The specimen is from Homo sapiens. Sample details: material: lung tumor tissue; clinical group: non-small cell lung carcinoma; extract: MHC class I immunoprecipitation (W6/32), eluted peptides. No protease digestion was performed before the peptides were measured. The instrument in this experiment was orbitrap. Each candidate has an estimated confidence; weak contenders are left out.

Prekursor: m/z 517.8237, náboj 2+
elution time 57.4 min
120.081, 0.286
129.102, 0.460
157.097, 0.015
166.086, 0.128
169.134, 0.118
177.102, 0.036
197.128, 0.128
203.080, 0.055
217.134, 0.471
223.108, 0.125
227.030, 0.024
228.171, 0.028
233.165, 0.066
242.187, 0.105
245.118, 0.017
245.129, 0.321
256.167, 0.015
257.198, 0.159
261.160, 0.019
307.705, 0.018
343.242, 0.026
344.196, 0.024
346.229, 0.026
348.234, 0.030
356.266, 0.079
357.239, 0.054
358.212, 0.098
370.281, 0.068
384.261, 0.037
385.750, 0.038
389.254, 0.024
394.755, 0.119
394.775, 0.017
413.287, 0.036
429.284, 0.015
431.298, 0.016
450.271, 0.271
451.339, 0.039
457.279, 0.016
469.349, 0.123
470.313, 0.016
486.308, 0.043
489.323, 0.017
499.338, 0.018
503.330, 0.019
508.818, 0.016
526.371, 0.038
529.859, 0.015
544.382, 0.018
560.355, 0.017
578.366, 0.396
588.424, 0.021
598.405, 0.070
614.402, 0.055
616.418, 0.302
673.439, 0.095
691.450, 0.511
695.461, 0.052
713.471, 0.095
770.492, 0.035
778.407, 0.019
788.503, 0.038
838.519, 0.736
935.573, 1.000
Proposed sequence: VPFLKKVGF
Reliability: 99%
Formula: C53H83N11O10; Mass error: +0.4 ppm; Matched intensity: 84%; Cleavages seen: 8 of 8; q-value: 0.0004; Observed mass: 1033.633 Da; Residues the ladder does not order: none
Peaks accounted for: y1 166.086, y2 223.108, y4 450.271, y5 578.366, y6 691.450, y6^2+ 346.229, y7 838.519, y8 935.573, b2 197.128, b3 344.196, b4 457.279, b6 713.471, b6^2+ 357.239, b6-H2O 695.461, b6-H2O^2+ 348.234, a2 169.134, a4 429.284, precursor-H2O^2+ 508.818, internal-VG-CO 129.102, internal-VG 157.097, internal-PF-CO 217.134, internal-KV 228.171, internal-FL-CO 233.165, internal-LK 242.187, internal-PF 245.129, internal-KK 257.198, internal-FL 261.160, internal-KKV 356.266, internal-PFL 358.212, internal-LKK 370.281, internal-FLK 389.254, internal-KKVG 413.287, internal-LKKV 469.349, internal-PFLK 486.308, internal-PFLKK 614.402, immonium F 120.081